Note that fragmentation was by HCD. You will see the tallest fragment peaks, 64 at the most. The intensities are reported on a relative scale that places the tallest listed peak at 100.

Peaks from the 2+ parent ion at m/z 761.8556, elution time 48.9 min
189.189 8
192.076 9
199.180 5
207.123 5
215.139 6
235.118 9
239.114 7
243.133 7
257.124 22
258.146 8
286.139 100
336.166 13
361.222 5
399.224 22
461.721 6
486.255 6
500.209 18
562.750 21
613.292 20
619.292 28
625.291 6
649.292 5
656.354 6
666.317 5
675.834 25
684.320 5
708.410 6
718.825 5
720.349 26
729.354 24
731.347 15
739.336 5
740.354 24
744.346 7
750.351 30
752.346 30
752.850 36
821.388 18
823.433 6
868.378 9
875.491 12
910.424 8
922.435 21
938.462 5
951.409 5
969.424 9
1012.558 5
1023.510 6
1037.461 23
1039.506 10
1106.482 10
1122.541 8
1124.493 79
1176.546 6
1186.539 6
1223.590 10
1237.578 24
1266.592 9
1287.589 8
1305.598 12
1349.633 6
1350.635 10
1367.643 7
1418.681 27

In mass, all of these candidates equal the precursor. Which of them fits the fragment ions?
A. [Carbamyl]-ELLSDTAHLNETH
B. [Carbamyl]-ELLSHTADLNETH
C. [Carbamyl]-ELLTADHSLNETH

Candidate A. Looking at matched b and y ions, we get 21 for A, 17 for B and 15 for C.

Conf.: almost certain, 99%
Peak annotations:
y2-H2O 239.114
y2 257.124
a2 258.146
b2 286.139
b3 399.224
y8 2+ 461.721
b4 486.255
y4 500.209
y10 2+ 562.750
y5 613.292
y11 2+ 619.292
b11-NH3 2+ 625.291
y12 2+ 675.834
b12 2+ 684.320
y6 750.351
prec-H2O 2+ 752.850
y7 821.388
b8 910.424
y8 922.435
b9 1023.510
y9 1037.461
y10-H2O 1106.482
y10 1124.493
y11 1237.578
b11 1266.592
b12-H2O 1349.633
b12 1367.643